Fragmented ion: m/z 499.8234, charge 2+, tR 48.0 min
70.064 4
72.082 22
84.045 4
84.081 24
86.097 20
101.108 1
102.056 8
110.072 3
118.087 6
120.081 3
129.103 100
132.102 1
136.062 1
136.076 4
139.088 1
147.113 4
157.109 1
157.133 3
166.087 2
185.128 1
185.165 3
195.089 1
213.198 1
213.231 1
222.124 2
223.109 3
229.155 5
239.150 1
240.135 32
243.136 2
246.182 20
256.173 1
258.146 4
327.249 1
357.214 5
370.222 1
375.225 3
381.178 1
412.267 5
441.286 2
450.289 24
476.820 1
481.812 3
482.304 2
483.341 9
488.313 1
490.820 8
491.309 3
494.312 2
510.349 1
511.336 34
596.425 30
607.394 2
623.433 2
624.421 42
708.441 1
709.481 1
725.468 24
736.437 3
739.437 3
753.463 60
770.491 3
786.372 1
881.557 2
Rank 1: RVVGVIEKV
Confidence: secure, 99%
Formula: C45H83N13O12; Precursor mass error: +3.8 ppm; Matched intensity: 67%; Bonds covered: 6 of 8; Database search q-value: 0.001; Protein: Ribosomal protein S6 kinase-like 1 (RPS6KL1, Q9Y6S9)
What each peak is:
70.064 4 n/a
72.082 22 imm V
84.045 4 imm E-H2O
84.081 24 imm K-NH3
86.097 20 imm L/I
101.108 1 imm K
102.056 8 imm E
110.072 3 n/a
118.087 6 y1+
120.081 3 n/a
129.103 100 n/a
132.102 1 n/a
136.062 1 n/a
136.076 4 n/a
139.088 1 n/a
147.113 4 n/a
157.109 1 n/a
157.133 3 n/a
166.087 2 n/a
185.128 1 n/a
185.165 3 n/a
195.089 1 n/a
213.198 1 n/a
213.231 1 n/a
222.124 2 n/a
223.109 3 n/a
229.155 5 y2-NH3+
239.150 1 b2-NH3+
240.135 32 int(EK-H2O)
243.136 2 int(IE)
246.182 20 y2+
256.173 1 b2+
258.146 4 int(EK)
327.249 1 a3+
357.214 5 y3-H2O+
370.222 1 n/a
375.225 3 y3+
381.178 1 n/a
412.267 5 b4+
441.286 2 b8++
450.289 24 n/a
476.820 1 n/a
481.812 3 n/a
482.304 2 n/a
483.341 9 a5+
488.313 1 y4+
490.820 8 parent-H2O++
491.309 3 parent-NH3++
494.312 2 b5-NH3+
510.349 1 n/a
511.336 34 b5+
596.425 30 a6+
607.394 2 b6-NH3+
623.433 2 n/a
624.421 42 b6+
708.441 1 n/a
709.481 1 n/a
725.468 24 a7+
736.437 3 b7-NH3+
739.437 3 n/a
753.463 60 b7+
770.491 3 n/a
786.372 1 n/a
881.557 2 b8+

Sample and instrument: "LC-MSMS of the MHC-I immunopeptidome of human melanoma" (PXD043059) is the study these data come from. organism=Homo sapiens. No protease was added before measurement. MS/MS acquired on orbitrap.